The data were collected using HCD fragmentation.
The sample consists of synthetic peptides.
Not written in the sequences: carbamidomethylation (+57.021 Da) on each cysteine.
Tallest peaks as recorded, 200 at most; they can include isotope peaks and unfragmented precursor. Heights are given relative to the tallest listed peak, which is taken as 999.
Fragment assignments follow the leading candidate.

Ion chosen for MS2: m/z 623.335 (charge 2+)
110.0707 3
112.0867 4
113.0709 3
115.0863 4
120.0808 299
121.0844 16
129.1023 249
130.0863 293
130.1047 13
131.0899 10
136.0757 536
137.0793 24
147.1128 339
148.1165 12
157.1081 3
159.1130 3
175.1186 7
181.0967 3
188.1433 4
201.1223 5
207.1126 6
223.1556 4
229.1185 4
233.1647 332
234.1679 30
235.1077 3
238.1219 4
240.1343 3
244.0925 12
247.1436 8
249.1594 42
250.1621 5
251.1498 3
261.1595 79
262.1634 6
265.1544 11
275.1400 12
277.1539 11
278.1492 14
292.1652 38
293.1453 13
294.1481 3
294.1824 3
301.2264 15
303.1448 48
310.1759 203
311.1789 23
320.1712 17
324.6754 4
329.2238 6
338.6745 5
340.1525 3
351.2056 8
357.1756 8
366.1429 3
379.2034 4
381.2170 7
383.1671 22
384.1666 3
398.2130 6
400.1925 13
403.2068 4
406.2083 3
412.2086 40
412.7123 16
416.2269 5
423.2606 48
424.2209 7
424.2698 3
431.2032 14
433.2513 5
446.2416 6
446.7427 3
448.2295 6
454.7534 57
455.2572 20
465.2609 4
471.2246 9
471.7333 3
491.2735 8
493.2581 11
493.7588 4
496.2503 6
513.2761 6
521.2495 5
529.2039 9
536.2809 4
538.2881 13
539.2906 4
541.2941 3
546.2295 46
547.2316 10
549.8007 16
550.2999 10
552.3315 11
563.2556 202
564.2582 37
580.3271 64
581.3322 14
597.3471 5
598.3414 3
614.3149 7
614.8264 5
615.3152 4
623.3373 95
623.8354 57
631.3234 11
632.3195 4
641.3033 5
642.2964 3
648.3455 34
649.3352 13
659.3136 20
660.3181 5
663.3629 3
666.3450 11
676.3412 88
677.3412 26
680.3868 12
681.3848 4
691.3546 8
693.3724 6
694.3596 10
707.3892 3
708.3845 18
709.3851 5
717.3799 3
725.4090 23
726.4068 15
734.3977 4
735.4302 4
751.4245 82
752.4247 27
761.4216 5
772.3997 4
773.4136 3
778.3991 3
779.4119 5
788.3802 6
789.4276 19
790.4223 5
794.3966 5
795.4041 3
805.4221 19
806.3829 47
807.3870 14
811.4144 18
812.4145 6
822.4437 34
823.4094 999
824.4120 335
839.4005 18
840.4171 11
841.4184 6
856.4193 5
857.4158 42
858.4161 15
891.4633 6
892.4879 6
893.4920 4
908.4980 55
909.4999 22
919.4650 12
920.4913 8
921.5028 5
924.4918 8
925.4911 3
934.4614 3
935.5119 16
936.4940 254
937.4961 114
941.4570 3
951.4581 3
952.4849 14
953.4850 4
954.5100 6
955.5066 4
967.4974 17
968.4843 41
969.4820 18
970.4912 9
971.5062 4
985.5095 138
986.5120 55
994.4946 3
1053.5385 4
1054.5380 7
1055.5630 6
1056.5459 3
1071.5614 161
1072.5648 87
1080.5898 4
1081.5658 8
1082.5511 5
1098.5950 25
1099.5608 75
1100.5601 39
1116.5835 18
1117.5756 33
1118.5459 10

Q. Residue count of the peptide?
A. The peptide is 9 residues long.

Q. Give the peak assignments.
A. y1 +K = 147.1128, y2 +Y = 310.1759, y3 +L = 423.2606, y4 +D = 538.2881, y5 +Q = 666.3450, y6 +R = 822.4437, y7 +Y = 985.5095, y7(2+) = 493.2581, y8 +I = 1098.5950, y8(2+) = 549.8007, b2 +FI = 261.1595, b3 +Y = 424.2209, b4 +R = 580.3271, b5 +Q = 708.3845, b6 +D = 823.4094, b6(2+) = 412.2086, b7 +L = 936.4940, b8 +Y = 1099.5608, y1-18 = 129.1023, y1-17 = 130.0863, y2-18 = 292.1652, y5-18(2+) = 324.6754, y6-17 = 805.4221, y7-18 = 967.4974, y7-17 = 968.4843, y8-18 = 1080.5898, b3-18 = 406.2083, b5-17 = 691.3546, b6-17 = 806.3829, b6-18(2+) = 403.2068, b7-17 = 919.4650, a2 = 233.1647, a4 = 552.3315, a5 = 680.3868, a7 = 908.4980, a8 = 1071.5614, p-17(2+) = 614.8264, p(2+) = 623.3373, DL-28 internal = 201.1223, DL internal = 229.1185, QD internal = 244.0925, IY-28 internal = 249.1594, IY internal = 277.1539, YR internal = 320.1712, QDL internal = 357.1756, RQD internal = 400.1925, YRQ internal = 448.2295, RQDL internal = 513.2761, YRQD internal = 563.2556, immonium R-17 = 112.0867, immonium F = 120.0808, immonium Y = 136.0757, immonium F M+1 = 121.0844, y1-18 M+1 = 130.1047, y1-17 M+1 = 131.0899, immonium Y M+1 = 137.0793, y1 M+1 = 148.1165, a2 M+1 = 234.1679, IY-28 internal M+1 = 250.1621, b2 M+1 = 262.1634, y2 M+1 = 311.1789, b6(2+) M+1 = 412.7123, y7(2+) M+1 = 493.7588, y4 M+1 = 539.2906, y8(2+) M+1 = 550.2999, YRQD internal M+1 = 564.2582, b4 M+1 = 581.3322, p(2+) M+1 = 623.8354, a5 M+1 = 681.3848, b5 M+1 = 709.3851, b6-17 M+1 = 807.3870, b6 M+1 = 824.4120, a7 M+1 = 909.4999, b7 M+1 = 937.4961, y7-17 M+1 = 969.4820, y7-17 M+2 = 970.4912, y7 M+1 = 986.5120, a8 M+1 = 1072.5648, b8 M+1 = 1100.5601

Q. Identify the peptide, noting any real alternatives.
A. FIYRQDLYK
Est. probability: 0.99

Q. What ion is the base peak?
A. m/z 823.4094 is due to b6, that is, the first 6 residues (FIYRQD), charge 1+.